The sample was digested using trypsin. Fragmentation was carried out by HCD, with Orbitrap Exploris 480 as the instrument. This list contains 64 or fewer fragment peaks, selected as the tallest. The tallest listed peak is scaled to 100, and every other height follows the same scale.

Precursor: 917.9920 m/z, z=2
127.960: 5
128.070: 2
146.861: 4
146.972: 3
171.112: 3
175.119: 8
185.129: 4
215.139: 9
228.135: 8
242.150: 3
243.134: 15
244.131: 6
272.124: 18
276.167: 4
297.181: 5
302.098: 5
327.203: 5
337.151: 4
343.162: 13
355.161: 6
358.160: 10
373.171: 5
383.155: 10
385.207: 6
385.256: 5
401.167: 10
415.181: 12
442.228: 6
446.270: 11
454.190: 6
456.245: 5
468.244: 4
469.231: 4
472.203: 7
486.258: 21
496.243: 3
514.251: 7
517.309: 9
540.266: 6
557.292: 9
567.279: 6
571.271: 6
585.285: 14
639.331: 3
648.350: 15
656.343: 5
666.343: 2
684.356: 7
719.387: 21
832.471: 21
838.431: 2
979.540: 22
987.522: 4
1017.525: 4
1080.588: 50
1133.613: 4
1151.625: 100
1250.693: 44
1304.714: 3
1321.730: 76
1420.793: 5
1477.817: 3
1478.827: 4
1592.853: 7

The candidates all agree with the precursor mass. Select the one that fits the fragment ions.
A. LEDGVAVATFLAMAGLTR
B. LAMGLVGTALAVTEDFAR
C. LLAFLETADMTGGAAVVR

The answer is A. The counts of b and y ions that match are 21 for A, 2 for B and 1 for C.

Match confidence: 99%
Explained peaks: {"y1": 175.119, "y2": 276.167, "y4": 446.270, "y5": 517.309, "y6": 648.350, "y7": 719.387, "y8": 832.471, "y9": 979.540, "y10": 1080.588, "y11": 1151.625, "y12": 1250.693, "y13": 1321.730, "y14": 1420.793, "y15": 1477.817, "y16": 1592.853, "b2": 243.134, "b3": 358.160, "b4": 415.181, "b5": 514.251, "b6": 585.285, "b7": 684.356, "y11-H2O": 1133.613, "y13-NH3": 1304.714, "b5-H2O": 496.243, "b6-H2O": 567.279, "b7-H2O": 666.343, "b9-H2O": 838.431, "a2": 215.139, "a5": 486.258, "a6": 557.292, "int. VA": 171.112, "int. LA": 185.129, "int. GVA": 228.135, "int. AVA": 242.150, "int. DGV": 272.124, "int. EDG": 302.098, "int. GVAV": 327.203, "int. DGVA": 343.162, "int. EDGV": 401.167, "y15 13C": 1478.827}